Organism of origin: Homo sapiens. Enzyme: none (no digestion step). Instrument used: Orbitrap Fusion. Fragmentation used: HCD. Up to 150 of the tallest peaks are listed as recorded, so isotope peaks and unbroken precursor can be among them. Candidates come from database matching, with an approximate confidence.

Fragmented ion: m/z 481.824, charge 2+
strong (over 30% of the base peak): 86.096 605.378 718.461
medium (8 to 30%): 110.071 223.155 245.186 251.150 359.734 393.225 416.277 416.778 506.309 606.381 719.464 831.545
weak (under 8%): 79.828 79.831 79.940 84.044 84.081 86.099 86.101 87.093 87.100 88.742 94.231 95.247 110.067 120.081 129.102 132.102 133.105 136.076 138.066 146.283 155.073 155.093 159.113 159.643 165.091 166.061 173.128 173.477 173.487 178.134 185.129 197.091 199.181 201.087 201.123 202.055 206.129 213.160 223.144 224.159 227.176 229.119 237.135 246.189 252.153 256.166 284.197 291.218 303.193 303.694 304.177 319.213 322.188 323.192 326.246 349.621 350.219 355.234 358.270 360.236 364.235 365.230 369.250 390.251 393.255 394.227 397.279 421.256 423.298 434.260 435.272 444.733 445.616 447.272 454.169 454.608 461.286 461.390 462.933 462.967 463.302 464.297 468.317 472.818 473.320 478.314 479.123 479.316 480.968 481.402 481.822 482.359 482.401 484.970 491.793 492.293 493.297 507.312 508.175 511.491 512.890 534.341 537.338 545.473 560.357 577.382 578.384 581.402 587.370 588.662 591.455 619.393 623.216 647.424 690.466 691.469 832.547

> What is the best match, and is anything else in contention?
HLAAIVILL
Assignment confidence: very strong

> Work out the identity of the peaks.
86.096 = imm L/I | 110.071 = imm H | 132.102 = y1 | 133.105 = y1 13C | 185.129 = int LA | 213.160 = int IV | 223.155 = a2 | 224.159 = a2 13C | 227.176 = y2-H2O | 245.186 = y2 | 246.189 = y2 13C | 251.150 = b2 | 252.153 = b2 13C | 256.166 = int LAA | 284.197 = int AIV | 303.193 = b6^2 | 303.694 = b6^2 13C | 304.177 = b3-H2O | 322.188 = b3 | 323.192 = b3 13C | 326.246 = int IVI | 355.234 = int AAIV | 358.270 = y3 | 359.734 = b7^2 | 360.236 = b7^2 13C | 365.230 = a4 | 369.250 = int LAAI | 393.225 = b4 | 394.227 = b4 13C | 397.279 = int AIVI | 416.277 = b8^2 | 416.778 = b8^2 13C | 472.818 = precursor-H2O^2 | 473.320 = precursor-H2O^2 13C | 478.314 = a5 | 479.316 = a5 13C | 481.822 = precursor^2 | 506.309 = b5 | 507.312 = b5 13C | 577.382 = a6 | 578.384 = a6 13C | 587.370 = b6-H2O | 605.378 = b6 | 606.381 = b6 13C | 690.466 = a7 | 691.469 = a7 13C | 718.461 = b7 | 719.464 = b7 13C | 831.545 = b8 | 832.547 = b8 13C

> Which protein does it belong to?
ER lumen protein-retaining receptor 2 (KDELR2, P33947), residues 12 to 20.

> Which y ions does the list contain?
y1, y2 and y3.